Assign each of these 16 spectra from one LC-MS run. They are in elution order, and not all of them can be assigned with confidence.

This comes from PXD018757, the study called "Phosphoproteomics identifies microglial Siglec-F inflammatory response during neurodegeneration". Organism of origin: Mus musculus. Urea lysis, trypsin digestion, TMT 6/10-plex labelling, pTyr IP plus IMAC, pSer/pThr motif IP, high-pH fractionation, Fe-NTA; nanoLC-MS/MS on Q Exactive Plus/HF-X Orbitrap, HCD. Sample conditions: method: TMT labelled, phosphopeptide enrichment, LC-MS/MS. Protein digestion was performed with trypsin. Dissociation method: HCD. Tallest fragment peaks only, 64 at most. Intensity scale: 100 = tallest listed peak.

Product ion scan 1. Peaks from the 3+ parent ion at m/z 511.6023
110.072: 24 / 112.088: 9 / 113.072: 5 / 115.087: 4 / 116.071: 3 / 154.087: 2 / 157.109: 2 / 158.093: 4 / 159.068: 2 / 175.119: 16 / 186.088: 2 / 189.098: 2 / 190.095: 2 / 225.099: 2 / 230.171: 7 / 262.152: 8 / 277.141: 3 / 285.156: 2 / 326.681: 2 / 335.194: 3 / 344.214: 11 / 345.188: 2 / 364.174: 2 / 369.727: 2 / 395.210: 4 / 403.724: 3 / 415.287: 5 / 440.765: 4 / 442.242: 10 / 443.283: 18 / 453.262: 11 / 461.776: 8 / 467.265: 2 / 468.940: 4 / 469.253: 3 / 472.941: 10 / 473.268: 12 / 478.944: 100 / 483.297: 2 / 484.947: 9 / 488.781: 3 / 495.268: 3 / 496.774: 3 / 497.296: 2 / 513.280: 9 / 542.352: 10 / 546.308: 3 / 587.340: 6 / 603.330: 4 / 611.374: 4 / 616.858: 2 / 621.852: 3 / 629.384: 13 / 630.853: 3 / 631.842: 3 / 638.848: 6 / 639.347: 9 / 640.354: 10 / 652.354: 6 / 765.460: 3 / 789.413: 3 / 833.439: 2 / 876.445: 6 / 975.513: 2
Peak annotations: parent-H3PO4+++ 478.94 | immonium H 110.07 | b2+ 443.28 | y1+ 175.12 | b4+ 629.38 | b6-NH3++ 453.26 | b1+ 344.21 | y4-H3PO4+ 442.24 | b3+ 542.35 | y5-H3PO4+ 513.28 | immonium R-NH3 112.09 | y2+ 262.15 | b6++ 461.78 | intact tag 230.17 | b9-H3PO4++ 587.34 | a2+ 415.29 | y1-NH3+ 158.09 | b4-H2O+ 611.37 | y7-H3PO4++ 403.72 | b7-NH3++ 488.78 | b10-H3PO4++ 630.85 | y10-H3PO4++ 546.31 | y6-H3PO4++ 335.19 | y9-H3PO4++ 496.77 | y3-H3PO4+ 345.19 | SH internal 225.10 | y1-H2O+ 157.11 | b7++ 497.30
First choice: [+229.1629]-NVVSHRAPT[+79.9663]SR
Posterior probability: 0.95

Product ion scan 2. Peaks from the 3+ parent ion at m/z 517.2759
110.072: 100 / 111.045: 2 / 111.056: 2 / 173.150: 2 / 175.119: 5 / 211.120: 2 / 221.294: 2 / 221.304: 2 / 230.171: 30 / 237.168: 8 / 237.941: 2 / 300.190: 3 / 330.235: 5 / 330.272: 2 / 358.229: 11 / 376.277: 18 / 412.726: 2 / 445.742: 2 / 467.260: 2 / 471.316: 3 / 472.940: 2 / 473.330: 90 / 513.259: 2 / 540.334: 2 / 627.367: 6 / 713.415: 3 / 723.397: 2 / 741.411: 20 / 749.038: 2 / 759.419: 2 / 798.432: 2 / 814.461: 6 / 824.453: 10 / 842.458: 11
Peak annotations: immonium H 110.07 | y2+ 473.33 | intact tag 230.17 | b5-H3PO4+ 741.41 | y1+ 376.28 | b1+ 358.23 | b6-H3PO4+ 842.46 | y2++ 237.17 | b4-H3PO4+ 627.37 | a1+ 330.24 | b2+ 471.32 | b3-H3PO4+ 540.33
First choice: [+229.1629]-QLS[+79.9663]SNTHPK[+229.1629]
Posterior probability: 0.55
Other possibilities: [+229.1629]-QLSS[+79.9663]NTHPK[+229.1629] (0.25); [+229.1629]-QLSSNT[+79.9663]HPK[+229.1629] (0.20)
The fragments leave the site open.

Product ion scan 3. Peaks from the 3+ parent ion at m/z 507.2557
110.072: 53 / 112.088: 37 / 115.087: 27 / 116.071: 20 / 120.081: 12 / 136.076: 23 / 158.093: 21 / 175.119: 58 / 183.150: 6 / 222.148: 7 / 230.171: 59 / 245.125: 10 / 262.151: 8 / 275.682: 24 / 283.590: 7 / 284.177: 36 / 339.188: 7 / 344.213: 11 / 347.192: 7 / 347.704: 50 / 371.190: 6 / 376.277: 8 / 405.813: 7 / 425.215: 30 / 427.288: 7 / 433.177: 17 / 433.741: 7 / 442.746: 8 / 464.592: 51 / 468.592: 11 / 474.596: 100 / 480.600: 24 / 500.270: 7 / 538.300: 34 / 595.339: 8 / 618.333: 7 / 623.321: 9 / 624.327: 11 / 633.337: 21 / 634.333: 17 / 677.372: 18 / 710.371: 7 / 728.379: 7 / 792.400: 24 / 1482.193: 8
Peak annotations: parent-H3PO4+++ 474.60 | intact tag 230.17 | y1+ 175.12 | y5++ 347.70 | immonium R-NH3 112.09 | y4+ 538.30 | y3+ 425.22 | y6-NH3+ 792.40 | immonium Y 136.08 | y1-NH3+ 158.09 | y5-NH3+ 677.37 | b2+ 344.21 | y2-NH3+ 245.13 | b7-H3PO4++ 442.75 | y2+ 262.15 | y5-NH3++ 339.19 | b4-H3PO4+ 500.27 | b6-H3PO4+ 728.38
First choice: [+229.1629]-GGSS[+79.9663]LDRLYSR
Posterior probability: 0.55
Other possibilities: [+229.1629]-GGS[+79.9663]SLDRLYSR (0.45)
The fragments leave the site open.

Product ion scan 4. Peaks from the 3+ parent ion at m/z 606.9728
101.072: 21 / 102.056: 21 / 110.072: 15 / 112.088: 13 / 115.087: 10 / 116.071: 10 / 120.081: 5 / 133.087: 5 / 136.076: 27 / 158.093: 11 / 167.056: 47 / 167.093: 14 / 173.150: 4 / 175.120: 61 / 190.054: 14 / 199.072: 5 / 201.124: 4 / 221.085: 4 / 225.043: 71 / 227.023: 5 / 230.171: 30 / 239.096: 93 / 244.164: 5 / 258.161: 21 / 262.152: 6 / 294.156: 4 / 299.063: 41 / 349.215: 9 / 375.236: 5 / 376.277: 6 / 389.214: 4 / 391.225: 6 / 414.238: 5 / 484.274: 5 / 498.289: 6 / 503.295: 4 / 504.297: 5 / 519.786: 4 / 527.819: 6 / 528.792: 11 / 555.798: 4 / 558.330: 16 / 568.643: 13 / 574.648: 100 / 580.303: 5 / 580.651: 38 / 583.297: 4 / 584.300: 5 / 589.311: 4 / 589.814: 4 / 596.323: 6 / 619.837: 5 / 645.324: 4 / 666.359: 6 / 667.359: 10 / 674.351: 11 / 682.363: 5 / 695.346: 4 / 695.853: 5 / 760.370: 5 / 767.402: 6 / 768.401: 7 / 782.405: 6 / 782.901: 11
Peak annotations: y1+ 175.12 | intact tag 230.17 | immonium Y 136.08 | b2++ 258.16 | immonium E 102.06 | immonium Q 101.07 | immonium R-NH3 112.09 | y1-NH3+ 158.09 | b4-H3PO4++ 349.22 | y2+ 262.15 | y6+ 767.40 | b2-NH3+ 498.29 | y5+ 666.36 | y3+ 375.24 | y4+ 503.30
First choice: [+229.1629]-ERIS[+79.9663]EQTYQLSR
Posterior probability: 0.98

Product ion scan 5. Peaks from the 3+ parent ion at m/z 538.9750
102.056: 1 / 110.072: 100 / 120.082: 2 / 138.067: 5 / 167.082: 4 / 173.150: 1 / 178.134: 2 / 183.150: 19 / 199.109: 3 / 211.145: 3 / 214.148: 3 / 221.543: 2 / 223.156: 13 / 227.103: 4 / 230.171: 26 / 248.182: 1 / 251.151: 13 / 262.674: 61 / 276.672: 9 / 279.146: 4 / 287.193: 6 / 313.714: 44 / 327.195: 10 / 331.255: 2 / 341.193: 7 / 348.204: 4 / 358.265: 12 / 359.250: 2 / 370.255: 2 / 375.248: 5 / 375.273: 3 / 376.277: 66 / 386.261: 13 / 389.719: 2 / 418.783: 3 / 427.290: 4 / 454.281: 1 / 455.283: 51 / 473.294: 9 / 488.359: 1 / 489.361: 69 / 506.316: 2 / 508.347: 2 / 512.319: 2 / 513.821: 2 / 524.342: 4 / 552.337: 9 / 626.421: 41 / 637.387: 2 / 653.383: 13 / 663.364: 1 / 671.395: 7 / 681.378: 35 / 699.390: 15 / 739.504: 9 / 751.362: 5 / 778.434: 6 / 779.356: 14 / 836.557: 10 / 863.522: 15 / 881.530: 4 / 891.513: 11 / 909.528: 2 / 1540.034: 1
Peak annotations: immonium H 110.07 | y2+ 489.36 | y1+ 376.28 | b3-H3PO4+ 455.28 | y3++ 313.71 | y3+ 626.42 | b5-H3PO4+ 681.38 | intact tag 230.17 | PI-CO internal 183.15 | b5+ 779.36 | IH internal 251.15 | b2+ 386.26 | IH-CO internal 223.16 | a2+ 358.27 | b7-H3PO4+ 891.51 | y5+ 836.56 | b4-H3PO4+ 552.34 | y4+ 739.50 | b6-H3PO4+ 778.43 | b1+ 287.19 | a5+ 751.36 | PIH internal 348.20 | PE internal 227.10 | PI internal 211.15 | y5++ 418.78 | PE-CO internal 199.11 | parent-H3PO4+++ 506.32 | y4++ 370.26 | y1-NH3+ 359.25 | immonium E 102.06
First choice: [+229.1629]-GVS[+79.9663]PEPIHLK[+229.1629]
Posterior probability: 0.99

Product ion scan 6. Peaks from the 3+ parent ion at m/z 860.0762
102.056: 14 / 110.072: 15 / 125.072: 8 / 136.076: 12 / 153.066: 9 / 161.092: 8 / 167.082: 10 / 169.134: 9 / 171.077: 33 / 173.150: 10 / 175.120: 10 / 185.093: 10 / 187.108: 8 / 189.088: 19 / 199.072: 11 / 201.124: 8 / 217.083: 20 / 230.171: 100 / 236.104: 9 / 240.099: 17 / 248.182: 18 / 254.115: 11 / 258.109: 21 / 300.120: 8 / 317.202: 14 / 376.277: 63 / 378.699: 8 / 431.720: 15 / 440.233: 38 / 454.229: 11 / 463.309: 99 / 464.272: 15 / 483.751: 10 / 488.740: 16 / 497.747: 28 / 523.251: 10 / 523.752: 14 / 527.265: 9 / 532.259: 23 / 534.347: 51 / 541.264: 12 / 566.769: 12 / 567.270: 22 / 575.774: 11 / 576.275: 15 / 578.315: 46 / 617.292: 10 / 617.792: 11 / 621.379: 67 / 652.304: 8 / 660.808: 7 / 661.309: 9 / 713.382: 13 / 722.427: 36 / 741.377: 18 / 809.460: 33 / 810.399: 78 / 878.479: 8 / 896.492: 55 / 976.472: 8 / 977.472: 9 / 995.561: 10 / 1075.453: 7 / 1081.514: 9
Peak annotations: intact tag 230.17 | y2+ 463.31 | b5-H3PO4+ 810.40 | y4+ 621.38 | y1+ 376.28 | y7+ 896.49 | y3+ 534.35 | b3+ 578.32 | y7-NH3++ 440.23 | y5+ 722.43 | y6+ 809.46 | ST-H2O internal 171.08 | SE internal 217.08 | ST internal 189.09 | b4+ 741.38 | b2+ 464.27 | b1+ 317.20 | immonium E 102.06 | a4+ 713.38 | immonium Y 136.08 | SE-H2O internal 199.07 | PS-H2O internal 167.08 | PS internal 185.09 | y8+ 995.56 | b8-H3PO4+ 1081.51 | VS internal 187.11 | ST-CO internal 161.09 | y7-H2O+ 878.48
First choice: [+229.1629]-SFNYS[+79.9663]PSSSTSEVSSTSASK[+229.1629]
Posterior probability: 0.98

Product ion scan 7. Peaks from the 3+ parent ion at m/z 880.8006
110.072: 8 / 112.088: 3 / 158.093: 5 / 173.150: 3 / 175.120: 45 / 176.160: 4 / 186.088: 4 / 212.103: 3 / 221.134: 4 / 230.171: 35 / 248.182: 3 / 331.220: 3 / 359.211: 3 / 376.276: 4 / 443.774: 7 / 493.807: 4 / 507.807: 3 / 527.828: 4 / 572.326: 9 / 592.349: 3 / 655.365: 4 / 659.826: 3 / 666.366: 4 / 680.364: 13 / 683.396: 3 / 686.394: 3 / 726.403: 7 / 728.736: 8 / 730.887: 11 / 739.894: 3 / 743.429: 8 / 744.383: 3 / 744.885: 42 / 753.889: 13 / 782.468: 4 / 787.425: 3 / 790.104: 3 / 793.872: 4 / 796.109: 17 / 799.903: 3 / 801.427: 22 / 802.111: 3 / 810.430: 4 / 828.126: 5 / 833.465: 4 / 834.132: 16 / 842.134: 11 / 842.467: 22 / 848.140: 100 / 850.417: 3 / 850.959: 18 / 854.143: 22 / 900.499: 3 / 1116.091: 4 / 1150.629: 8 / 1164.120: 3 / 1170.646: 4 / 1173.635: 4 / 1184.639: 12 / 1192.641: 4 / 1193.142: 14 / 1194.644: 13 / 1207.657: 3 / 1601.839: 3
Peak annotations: parent-H3PO4+++ 848.14 | y1+ 175.12 | b9-H3PO4++ 744.89 | intact tag 230.17 | b10-H3PO4++ 801.43 | b11-H3PO4++ 850.96 | b8-H3PO4++ 680.36 | b19-H3PO4++ 1184.64 | b6-H3PO4++ 572.33 | y8+ 743.43 | y8-NH3+ 726.40 | b4-H3PO4++ 443.77 | y1-NH3+ 158.09 | b9++ 793.87 | y7-NH3+ 655.37 | AGG internal 186.09 | y11++ 527.83 | b10++ 850.42 | immonium R-NH3 112.09 | y2+ 331.22 | b10-H3PO4+ 1601.84 | b5-H3PO4++ 507.81 | b12-H3PO4++ 900.50 | b1+ 359.21 | y12++ 592.35
First choice: [+229.1629]-ETK[+229.1629]S[+79.9663]QESEELVVAGGGGLRR
Posterior probability: 0.60
Other possibilities: [+229.1629]-ET[+79.9663]K[+229.1629]SQESEELVVAGGGGLRR (0.40)
The fragments leave the site open.

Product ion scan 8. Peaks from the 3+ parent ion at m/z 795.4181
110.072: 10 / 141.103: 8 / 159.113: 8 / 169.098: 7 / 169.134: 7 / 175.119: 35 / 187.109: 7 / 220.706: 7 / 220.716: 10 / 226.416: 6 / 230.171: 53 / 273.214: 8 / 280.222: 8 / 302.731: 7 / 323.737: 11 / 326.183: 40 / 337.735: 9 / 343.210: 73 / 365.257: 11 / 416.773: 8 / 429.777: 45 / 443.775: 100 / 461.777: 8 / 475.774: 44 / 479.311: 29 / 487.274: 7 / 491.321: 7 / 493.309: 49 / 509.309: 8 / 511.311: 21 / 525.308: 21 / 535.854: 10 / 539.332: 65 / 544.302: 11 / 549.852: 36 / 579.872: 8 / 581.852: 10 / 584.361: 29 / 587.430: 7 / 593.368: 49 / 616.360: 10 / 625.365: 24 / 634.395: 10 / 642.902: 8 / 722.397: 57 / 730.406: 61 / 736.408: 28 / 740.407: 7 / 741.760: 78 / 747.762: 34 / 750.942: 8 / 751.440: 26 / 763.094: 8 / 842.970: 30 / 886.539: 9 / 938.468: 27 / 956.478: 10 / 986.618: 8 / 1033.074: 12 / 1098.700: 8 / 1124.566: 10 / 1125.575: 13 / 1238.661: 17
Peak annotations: y3+ 343.21 | y5+ 539.33 | y8-H3PO4+ 722.40 | intact tag 230.17 | b4++ 475.77 | y3-NH3+ 326.18 | y1+ 175.12 | y10-H3PO4+ 938.47 | b7++ 625.37 | b5++ 525.31 | y12-H3PO4+ iso1 1125.58 | y12-H3PO4+ 1124.57 | b6++ 581.85 | b7-H2O++ 616.36 | b2++ 337.74 | b4-CH4SO+ 886.54 | b6-CH4SO+ 1098.70 | b1+ 587.43
First choice: [+229.1629]-K[+229.1629]SM[+15.9949]EVLSVTDGGS[+79.9663]PVPAR
Posterior probability: 0.95

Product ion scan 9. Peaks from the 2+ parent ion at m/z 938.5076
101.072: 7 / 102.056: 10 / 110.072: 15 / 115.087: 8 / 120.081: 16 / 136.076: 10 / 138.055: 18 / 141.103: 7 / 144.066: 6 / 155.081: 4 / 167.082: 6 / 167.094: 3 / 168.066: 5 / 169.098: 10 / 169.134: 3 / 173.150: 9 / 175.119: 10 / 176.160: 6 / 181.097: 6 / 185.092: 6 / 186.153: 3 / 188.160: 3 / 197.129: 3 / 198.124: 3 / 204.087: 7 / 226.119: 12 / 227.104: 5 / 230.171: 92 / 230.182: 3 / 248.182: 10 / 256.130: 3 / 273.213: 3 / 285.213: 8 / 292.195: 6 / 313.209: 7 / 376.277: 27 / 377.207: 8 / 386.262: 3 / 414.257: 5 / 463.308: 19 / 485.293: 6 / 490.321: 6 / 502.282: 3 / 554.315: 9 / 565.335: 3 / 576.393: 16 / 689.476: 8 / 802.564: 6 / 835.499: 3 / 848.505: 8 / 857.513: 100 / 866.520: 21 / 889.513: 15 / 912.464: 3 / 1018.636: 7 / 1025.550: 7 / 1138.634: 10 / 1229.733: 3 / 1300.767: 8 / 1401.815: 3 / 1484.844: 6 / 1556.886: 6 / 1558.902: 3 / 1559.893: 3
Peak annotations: intact tag 230.17 | y1+ 376.28 | y2+ 463.31 | y3+ 576.39 | parent-H3PO4++ 889.51 | immonium E 102.06 | y4+ 689.48 | b1+ 377.21 | y11-H3PO4+ 1300.77 | y7+ 1018.64 | y5+ 802.56 | b3-CH4SO+ 485.29 | b2-CH4SO+ 414.26 | y10-H3PO4+ 1229.73 | y12-H3PO4+ 1401.82
First choice: [+229.1629]-M[+15.9949]TAS[+79.9663]AASELILSK[+229.1629]
Posterior probability: 0.90

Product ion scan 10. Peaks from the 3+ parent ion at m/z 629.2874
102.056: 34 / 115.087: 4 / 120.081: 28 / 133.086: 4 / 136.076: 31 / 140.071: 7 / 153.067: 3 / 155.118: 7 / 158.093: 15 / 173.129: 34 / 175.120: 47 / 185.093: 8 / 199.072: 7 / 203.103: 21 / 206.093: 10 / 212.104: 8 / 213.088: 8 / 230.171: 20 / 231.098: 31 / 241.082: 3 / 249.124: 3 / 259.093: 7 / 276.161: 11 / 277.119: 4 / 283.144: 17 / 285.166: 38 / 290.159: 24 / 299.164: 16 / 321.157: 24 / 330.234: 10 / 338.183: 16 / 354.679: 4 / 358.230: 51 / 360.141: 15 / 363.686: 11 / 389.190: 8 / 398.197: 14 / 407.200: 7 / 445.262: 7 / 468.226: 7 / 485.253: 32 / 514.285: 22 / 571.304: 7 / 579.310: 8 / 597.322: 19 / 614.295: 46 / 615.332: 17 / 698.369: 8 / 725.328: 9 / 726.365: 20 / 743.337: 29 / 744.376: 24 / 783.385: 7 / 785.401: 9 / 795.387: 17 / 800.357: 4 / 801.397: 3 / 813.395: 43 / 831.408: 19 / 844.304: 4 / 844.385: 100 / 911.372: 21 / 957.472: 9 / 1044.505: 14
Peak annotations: y6+ 844.39 | b1+ 358.23 | y1+ 175.12 | y4+ 614.30 | immonium E 102.06 | y3+ 485.25 | immonium Y 136.08 | TE internal 231.10 | y5+ 743.34 | immonium F 120.08 | y2-NH3+ 321.16 | b5-H3PO4+ 744.38 | b3-H3PO4+ 514.29 | b6-H2O+ 911.37 | TE-CO internal 203.10 | intact tag 230.17 | b6-H3PO4+ 831.41 | b4-H3PO4+ 615.33 | y2+ 338.18 | TEE internal 360.14 | y1-NH3+ 158.09 | y8+ 1044.51 | a1+ 330.23 | y5-H2O+ 725.33 | y7+ 957.47 | TE-H2O internal 213.09 | y3-NH3+ 468.23 | b2+ 445.26 | EE internal 259.09 | EF internal 277.12 | EF-CO internal 249.12 | EE-H2O internal 241.08
First choice: [+229.1629]-QSS[+79.9663]TESITEEFYR
Posterior probability: 0.85
Other possibilities: [+229.1629]-QSST[+79.9663]ESITEEFYR (0.15)
The fragments leave the site open.

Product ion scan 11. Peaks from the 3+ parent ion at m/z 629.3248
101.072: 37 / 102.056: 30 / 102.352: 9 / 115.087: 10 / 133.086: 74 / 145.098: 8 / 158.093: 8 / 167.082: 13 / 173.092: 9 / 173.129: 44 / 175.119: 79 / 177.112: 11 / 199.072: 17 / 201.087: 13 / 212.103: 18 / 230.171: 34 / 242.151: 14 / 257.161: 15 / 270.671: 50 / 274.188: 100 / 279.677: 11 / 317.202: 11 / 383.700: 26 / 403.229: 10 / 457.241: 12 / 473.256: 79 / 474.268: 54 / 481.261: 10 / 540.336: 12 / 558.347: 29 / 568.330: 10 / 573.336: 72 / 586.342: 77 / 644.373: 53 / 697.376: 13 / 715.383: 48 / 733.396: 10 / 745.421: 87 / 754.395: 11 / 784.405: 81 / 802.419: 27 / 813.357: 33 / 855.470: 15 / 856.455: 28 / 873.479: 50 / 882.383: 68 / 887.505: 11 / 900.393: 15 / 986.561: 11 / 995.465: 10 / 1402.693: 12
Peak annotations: y2+ 274.19 | y7+ 745.42 | b3-H3PO4+ 473.26 | y1+ 175.12 | b4-H3PO4+ 586.34 | y5+ 573.34 | b6-H2O+ 882.38 | y4+ 474.27 | y6+ 644.37 | y8+ 873.48 | b5-H3PO4+ 715.38 | immonium Q 101.07 | intact tag 230.17 | b5+ 813.36 | immonium E 102.06 | y8-NH3+ 856.46 | b6-H3PO4+ 802.42 | y8-H2O+ 855.47 | y2-NH3+ 257.16 | b6+ 900.39 | LQ internal 242.15 | AE internal 201.09 | y4-NH3+ 457.24 | y9+ 986.56 | b1+ 317.20 | y3+ 403.23 | b7-H2O+ 995.47 | TA internal 173.09 | y1-NH3+ 158.09 | TA-CO internal 145.10
First choice: [+229.1629]-SSS[+79.9663]LESLQTAVAEVR
Posterior probability: 0.55
Other possibilities: [+229.1629]-SS[+79.9663]SLESLQTAVAEVR (0.40)
The fragments leave the site open.

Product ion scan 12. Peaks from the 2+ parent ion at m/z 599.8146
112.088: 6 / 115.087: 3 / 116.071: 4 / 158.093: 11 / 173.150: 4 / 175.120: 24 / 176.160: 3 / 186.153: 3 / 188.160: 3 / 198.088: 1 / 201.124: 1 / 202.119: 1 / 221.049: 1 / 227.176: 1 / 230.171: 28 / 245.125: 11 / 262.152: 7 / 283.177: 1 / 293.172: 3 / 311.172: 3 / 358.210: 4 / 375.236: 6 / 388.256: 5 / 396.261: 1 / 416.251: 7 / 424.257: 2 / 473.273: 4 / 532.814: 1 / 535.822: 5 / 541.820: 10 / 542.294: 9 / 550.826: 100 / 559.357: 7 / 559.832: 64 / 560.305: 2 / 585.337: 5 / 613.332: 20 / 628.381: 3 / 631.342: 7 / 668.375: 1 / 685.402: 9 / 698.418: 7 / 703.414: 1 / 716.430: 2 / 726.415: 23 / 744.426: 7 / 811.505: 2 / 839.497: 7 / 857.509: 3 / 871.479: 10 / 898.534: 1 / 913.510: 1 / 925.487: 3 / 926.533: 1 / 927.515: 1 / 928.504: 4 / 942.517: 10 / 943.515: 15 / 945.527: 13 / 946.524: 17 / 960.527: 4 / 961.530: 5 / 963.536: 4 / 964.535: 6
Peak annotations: parent-H3PO4++ 550.83 | intact tag 230.17 | y1+ 175.12 | b5-H3PO4+ 726.42 | b4-H3PO4+ 613.33 | y1-NH3+ 158.09 | y2-NH3+ 245.13 | b3-H3PO4+ 542.29 | y7-H3PO4+ 685.40 | y2+ 262.15 | b1+ 416.25 | b6-H3PO4+ 839.50 | y5+ 559.36 | y3+ 375.24 | immonium R-NH3 112.09 | a1+ 388.26 | y3-NH3+ 358.21 | b2+ 473.27 | y6-H3PO4+ 628.38 | b7-H3PO4+ 926.53 | LS internal 201.12 | LL internal 227.18
First choice: [+229.1629]-WGS[+79.9663]ALLSR
Posterior probability: 0.99

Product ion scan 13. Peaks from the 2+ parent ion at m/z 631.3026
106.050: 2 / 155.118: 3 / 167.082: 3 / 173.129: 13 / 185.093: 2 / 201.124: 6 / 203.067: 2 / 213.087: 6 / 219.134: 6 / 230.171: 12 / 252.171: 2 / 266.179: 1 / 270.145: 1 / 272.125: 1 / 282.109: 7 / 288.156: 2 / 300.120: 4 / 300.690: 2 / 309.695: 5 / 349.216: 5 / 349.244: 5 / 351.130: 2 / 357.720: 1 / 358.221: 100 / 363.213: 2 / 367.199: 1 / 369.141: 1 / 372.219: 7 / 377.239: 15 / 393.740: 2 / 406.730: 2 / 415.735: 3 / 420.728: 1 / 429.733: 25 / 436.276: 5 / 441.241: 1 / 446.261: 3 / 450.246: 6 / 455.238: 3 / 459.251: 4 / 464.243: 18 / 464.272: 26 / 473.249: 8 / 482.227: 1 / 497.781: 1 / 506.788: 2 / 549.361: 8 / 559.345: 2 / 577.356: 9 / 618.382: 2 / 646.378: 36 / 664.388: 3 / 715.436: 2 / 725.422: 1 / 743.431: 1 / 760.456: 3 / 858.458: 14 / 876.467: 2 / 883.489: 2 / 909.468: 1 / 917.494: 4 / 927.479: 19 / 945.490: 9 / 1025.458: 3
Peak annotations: b4-H3PO4+ 646.38 | b2+ 464.27 | b1+ 377.24 | b6-H3PO4+ 858.46 | intact tag 230.17 | b7-H3PO4+ 945.49 | b3+ 577.36 | a3+ 549.36 | PDS-H2O internal 282.11 | y2-H2O+ 201.12 | y2+ 219.13 | a1+ 349.24 | a2+ 436.28 | PDS internal 300.12 | b2-H2O+ 446.26 | b7-H2O+ 1025.46 | b3-H2O+ 559.35 | y3-H2O+ 288.16 | y1+ 106.05 | b5-H3PO4+ 743.43
First choice: [+229.1629]-FSIS[+79.9663]PDSLS
Posterior probability: 0.98

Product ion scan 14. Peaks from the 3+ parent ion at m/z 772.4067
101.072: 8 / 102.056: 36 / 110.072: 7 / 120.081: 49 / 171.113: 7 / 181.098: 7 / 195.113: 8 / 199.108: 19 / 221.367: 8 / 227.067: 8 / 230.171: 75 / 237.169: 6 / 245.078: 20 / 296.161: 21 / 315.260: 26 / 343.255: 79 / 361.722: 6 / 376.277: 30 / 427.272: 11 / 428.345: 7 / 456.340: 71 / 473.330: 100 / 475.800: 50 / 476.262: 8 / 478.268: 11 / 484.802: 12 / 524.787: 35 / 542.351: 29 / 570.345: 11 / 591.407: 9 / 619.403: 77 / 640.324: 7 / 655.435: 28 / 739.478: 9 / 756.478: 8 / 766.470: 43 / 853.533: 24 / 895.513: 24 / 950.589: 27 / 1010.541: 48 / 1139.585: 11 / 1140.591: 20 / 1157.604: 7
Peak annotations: y2+ 473.33 | b1+ 343.26 | b3+ 619.40 | intact tag 230.17 | b2+ 456.34 | y7-H3PO4++ 475.80 | immonium F 120.08 | b6+ 1010.54 | b4+ 766.47 | immonium E 102.06 | y7++ 524.79 | y1+ 376.28 | y3-H3PO4+ 542.35 | y4-H3PO4+ 655.44 | y7-H3PO4+ 950.59 | a1+ 315.26 | y6-H3PO4+ 853.53 | b5+ 895.51 | PPT internal 296.16 | ED internal 245.08 | PT internal 199.11 | b7+ 1139.59 | y6-H3PO4++ 427.27 | a3+ 591.41 | y6++ 476.26 | immonium Q 101.07 | PP internal 195.11 | ED-H2O internal 227.07 | y5-H3PO4+ 756.48 | a2+ 428.35 | PT-CO internal 171.11 | PT-H2O internal 181.10 | y3+ 640.32 | y2++ 237.17
First choice: [+229.1629]-LIYFEDEQPPTLS[+79.9663]PK[+229.1629]
Posterior probability: 0.99

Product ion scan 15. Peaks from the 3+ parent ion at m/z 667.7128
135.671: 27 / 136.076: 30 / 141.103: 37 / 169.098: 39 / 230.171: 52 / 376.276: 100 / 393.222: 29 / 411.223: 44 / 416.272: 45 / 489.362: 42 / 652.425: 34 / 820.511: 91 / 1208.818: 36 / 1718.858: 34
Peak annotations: y1+ 376.28 | y5+ 820.51 | intact tag 230.17 | b2+ 416.27 | y2+ 489.36 | PA internal 169.10 | PA-CO internal 141.10 | y3+ 652.43 | immonium Y 136.08
First choice: [+229.1629]-SVSTS[+79.9663]PSILPAYLK[+229.1629]
Posterior probability: 0.65
Other possibilities: [+229.1629]-SVST[+79.9663]SPSILPAYLK[+229.1629] (0.15); [+229.1629]-SVS[+79.9663]TSPSILPAYLK[+229.1629] (0.05)
The fragments leave the site open.

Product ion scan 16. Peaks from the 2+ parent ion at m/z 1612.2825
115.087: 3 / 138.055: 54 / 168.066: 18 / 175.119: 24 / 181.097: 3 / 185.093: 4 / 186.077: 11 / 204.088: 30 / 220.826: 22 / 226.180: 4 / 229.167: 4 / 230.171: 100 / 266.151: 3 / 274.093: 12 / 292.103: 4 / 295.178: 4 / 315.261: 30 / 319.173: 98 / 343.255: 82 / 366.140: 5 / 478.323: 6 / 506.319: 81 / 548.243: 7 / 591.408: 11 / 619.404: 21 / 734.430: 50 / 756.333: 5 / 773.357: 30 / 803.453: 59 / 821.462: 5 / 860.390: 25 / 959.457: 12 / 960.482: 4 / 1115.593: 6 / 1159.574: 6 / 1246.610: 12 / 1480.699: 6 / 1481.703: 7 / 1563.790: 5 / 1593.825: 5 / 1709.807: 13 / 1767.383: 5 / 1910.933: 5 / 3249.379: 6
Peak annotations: intact tag 230.17 | y3+ 319.17 | b1+ 343.26 | b2+ 506.32 | b5-H2O+ 803.45 | b4+ 734.43 | y8+ 773.36 | a1+ 315.26 | y9+ 860.39 | y1+ 175.12 | b3+ 619.40 | y18+ 1709.81 | y10+ 959.46 | y13+ 1246.61 | a3+ 591.41 | y6+ 548.24 | y15+ iso1 1481.70 | y12+ 1159.57 | y15+ 1480.70 | a2+ 478.32 | b8-H3PO4+ 1115.59 | b5+ 821.46 | y8-NH3+ 756.33 | SP internal 185.09
First choice: [+229.1629]-IYIDSPT[+79.9663]NTSISAASFSSLVSPQGGDGSR
Posterior probability: 0.45
Other possibilities: [+229.1629]-IYIDSPTNTS[+79.9663]ISAASFSSLVSPQGGDGSR (0.20); [+229.1629]-IYIDSPTNT[+79.9663]SISAASFSSLVSPQGGDGSR (0.20); [+229.1629]-IYIDS[+79.9663]PTNTSISAASFSSLVSPQGGDGSR (0.15)
The fragments leave the site open.